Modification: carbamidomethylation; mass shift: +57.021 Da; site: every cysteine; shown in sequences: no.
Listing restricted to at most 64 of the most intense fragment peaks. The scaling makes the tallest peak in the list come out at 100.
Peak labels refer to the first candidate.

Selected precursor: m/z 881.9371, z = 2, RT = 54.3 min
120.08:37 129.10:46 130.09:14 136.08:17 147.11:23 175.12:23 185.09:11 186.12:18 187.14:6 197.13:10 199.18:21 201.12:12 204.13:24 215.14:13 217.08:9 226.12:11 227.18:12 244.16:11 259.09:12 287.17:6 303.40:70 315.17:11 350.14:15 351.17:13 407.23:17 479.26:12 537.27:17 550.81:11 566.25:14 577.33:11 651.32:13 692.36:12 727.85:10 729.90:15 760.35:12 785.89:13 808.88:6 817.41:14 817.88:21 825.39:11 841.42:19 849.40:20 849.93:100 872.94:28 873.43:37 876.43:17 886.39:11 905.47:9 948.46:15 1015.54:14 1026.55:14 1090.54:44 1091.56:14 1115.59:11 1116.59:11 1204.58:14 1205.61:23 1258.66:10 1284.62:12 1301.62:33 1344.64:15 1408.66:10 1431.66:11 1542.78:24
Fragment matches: 147.11 = y1, 407.23 = y3, 577.33 = y5, 692.36 = y6, 1090.54 = y10, 1204.58 = y11, 1408.66 = y13, 825.39 = y15(2+), 227.18 = b2, 129.10 = y1-H2O, 130.09 = y1-NH3, 1026.55 = y10-CH4SO, 1344.64 = y13-CH4SO, 760.35 = y14-NH3(2+), 199.18 = a2, 849.93 = precursor-CH4SO(2+), 872.94 = precursor-H2O(2+), 873.43 = precursor-NH3(2+)
Peptide: LLQGM(+15.99)NPDSVDAVM(+15.99)LK (very strong, 99%)
Molecular formula: C74H127N19O26S2 | Theoretical neutral mass: 1761.8641 Da | Mass error: -2.5 ppm | Share of listed intensity explained: 38% | Bonds covered: 9 of 15 | Protein: Microtubule-actin cross-linking factor 1, isoforms 1/2/3/5 (MACF1, A0A2B4SNH0) | Location: 7816-7831 | Species: Stylophora pistillata

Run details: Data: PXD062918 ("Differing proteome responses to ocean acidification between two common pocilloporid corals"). Taxonomy: Stylophora pistillata. The study asks how two pocilloporid corals, Stylophora pistillata and Pocillopora damicornis, adjust their proteomes to ocean acidification. Colonies were kept for about two months in seawater at control (~480 ppm), moderate (~940 ppm) or high (~2800 ppm) pCO2, and whole-body tissue was analysed by label-free quantitative proteomics with three or more replicates per species and treatment. Sample conditions: material: whole body tissue; treatment: seawater pCO2 ~480 ppm (control); time: 62 days; medium: seawater at 28 C; method: Q Exactive HF, label-free. Protease used: trypsin. Fragmentation | HCD.